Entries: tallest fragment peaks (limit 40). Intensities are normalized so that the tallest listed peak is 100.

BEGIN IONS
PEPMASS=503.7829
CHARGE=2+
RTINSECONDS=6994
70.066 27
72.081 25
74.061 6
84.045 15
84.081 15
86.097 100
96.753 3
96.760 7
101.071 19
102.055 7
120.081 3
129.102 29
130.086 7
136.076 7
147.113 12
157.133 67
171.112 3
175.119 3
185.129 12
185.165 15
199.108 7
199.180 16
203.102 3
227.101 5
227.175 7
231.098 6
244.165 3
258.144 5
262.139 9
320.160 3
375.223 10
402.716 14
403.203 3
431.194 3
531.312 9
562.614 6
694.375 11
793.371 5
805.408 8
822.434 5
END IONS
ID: AIQYGVLDK
Chance of being right: 99%
Other possibilities: none found
Molecular formula: C46H75N11O14
Calculated monoisotopic mass: 1005.5495 Da
Mass error: +1.7 ppm
Bonds covered: 6 of 8
Protein: K Homology domain-containing protein (TRIADDRAFT_28388, B3S381)
Protein positions: 101-109
Measured neutral mass: 1005.551 Da
Order not shown by the fragments: A1-I2, G5-V6
Assigned peaks: 147.113: y1 | 262.139: y2 | 375.223: y3 | 531.312: y5 | 694.375: y6 | 822.434: y7 | 185.129: b2 | 129.102: y1-H2O | 130.086: y1-NH3 | 805.408: y7-NH3 | 402.716: y7-H2O^2+ | 403.203: y7-NH3^2+ | 157.133: a2 | 320.160: YGV internal | 72.081: Imm-V | 84.045: Imm-Q-NH3 | 84.081: Imm-K-NH3 | 86.097: Imm-L/I | 101.071: Imm-Q | 136.076: Imm-Y

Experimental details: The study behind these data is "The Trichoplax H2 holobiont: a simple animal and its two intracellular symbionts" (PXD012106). Organism(s): Trichoplax sp. H2. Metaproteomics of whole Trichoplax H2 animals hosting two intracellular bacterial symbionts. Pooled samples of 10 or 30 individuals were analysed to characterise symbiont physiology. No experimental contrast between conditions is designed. Digestion: trypsin. Mass spectrometer Q Exactive, fragmentation HCD.